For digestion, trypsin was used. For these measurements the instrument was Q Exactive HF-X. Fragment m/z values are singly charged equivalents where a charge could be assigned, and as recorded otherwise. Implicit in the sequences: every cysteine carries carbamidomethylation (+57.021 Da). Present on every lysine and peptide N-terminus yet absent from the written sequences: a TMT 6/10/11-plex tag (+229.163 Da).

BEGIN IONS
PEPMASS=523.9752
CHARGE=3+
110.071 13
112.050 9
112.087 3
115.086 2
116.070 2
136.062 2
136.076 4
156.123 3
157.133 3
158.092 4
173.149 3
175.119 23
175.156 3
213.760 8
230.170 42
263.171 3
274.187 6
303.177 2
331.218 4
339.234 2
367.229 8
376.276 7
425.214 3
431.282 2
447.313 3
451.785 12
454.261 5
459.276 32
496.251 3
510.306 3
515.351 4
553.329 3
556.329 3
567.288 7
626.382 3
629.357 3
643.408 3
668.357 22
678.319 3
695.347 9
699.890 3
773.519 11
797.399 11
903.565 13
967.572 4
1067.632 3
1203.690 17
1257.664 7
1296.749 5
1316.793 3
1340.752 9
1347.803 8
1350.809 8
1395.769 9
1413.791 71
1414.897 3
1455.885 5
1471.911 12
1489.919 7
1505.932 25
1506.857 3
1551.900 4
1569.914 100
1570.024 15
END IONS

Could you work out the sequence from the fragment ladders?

Taking the precursor at m/z 523.9752 with its charge of 3+, we get a neutral mass of 1568.904 Da.

The y ladder begins at 19.018 (water plus a proton) and is read from the C-terminus:
y1 175.119: +156.101 = R
y(n) 773.519: +598.400 = a gap of unknown composition
y(n) 1203.690: +430.171 = a gap of unknown composition
Last y ion to MH+: 366.22 = H with the terminal +229.16

b series, read from the N-terminus, beginning at a proton (1.007):
b1 367.229: +366.222 = H with the terminal +229.16
b2 454.261: +87.032 = S
b3 553.329: +99.068 = V
b4 668.357: +115.028 = D
b5 797.399: +129.042 = E

Reading, N- to C-terminus: HSVDE{598.400}R (unresolved stretches are given as masses).

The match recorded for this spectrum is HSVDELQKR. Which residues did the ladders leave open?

LQK(tmt) weighs 598.401, for the gap of 598.400.
The peptide's calculated mass is 1568.904 Da.

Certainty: confident, 99%
Interpreted peaks:
  110.07 H immonium
  112.09 R-NH3 immonium
  158.09 y1-NH3
  175.12 y1
  230.17 whole tag
  339.23 a1
  367.23 b1
  451.79 y5++
  454.26 b2
  515.35 y2-NH3
  553.33 b3
  643.41 y3-NH3
  668.36 b4
  773.52 y4
  797.40 b5
  1203.69 y8
  1569.91 precursor